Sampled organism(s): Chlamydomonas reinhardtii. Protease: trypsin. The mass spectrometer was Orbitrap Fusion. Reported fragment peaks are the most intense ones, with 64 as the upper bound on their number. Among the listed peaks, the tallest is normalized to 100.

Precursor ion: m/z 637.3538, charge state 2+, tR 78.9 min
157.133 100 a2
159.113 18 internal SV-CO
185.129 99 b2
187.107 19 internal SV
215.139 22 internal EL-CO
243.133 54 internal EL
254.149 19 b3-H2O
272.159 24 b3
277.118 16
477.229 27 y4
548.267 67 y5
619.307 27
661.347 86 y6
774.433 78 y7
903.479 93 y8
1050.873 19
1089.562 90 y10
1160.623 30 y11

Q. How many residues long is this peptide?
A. It has 12 residues.

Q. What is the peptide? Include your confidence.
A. IASVELLANSEK, almost certain